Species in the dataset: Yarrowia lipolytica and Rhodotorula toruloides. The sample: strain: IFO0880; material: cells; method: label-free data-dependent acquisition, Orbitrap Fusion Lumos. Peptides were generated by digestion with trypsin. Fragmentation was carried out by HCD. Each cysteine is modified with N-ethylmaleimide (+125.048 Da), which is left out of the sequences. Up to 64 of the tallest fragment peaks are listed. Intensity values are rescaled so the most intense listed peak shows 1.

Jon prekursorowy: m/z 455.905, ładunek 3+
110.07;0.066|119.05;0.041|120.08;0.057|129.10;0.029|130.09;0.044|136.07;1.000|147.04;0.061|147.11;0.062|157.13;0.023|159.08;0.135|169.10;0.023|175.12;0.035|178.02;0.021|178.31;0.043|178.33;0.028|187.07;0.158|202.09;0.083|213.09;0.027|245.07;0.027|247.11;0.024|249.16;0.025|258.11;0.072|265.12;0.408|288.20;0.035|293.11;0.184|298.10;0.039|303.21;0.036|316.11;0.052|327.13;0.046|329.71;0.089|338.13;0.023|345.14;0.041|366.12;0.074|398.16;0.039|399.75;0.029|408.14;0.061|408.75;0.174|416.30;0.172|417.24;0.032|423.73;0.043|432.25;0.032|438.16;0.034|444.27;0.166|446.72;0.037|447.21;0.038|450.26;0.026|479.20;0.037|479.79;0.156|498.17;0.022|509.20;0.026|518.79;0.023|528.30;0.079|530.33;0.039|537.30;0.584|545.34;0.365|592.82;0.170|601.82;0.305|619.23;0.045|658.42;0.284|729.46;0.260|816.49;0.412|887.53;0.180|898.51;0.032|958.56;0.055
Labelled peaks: 136.07: imm Y | 537.30: y10²⁺ | 816.49: y7 | 265.12: a2 | 545.34: y4 | 601.82: y11²⁺ | 658.42: y5 | 729.46: y6 | 293.11: b2 | 887.53: y8 | 408.75: y7²⁺ | 416.30: y3 | 592.82: y11-H2O²⁺ | 444.27: y8²⁺ | 187.07: internal DA | 479.79: y9²⁺ | 159.08: internal AS | 329.71: y5²⁺ | 528.30: y10-H2O²⁺ | 258.11: internal DAA | 147.11: y1 | 408.14: b3 | 958.56: y9 | 316.11: internal EDA | 619.23: b6-H2O | 130.09: y1-NH3 | 345.14: internal DAAS | 298.10: internal EDA-H2O | 303.21: y2 | 129.10: y1-H2O | 399.75: y7-H2O²⁺
Best candidate: YEDAASALEIRK, very high
Chemical formula: C59H96N16O21 | Calculated monoisotopic mass: 1364.6936 Da | Share of listed intensity explained: 83% | Bond coverage: 11 of 11 | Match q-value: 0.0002 | Neutral mass: 1364.693 Da | Order taken from the database: none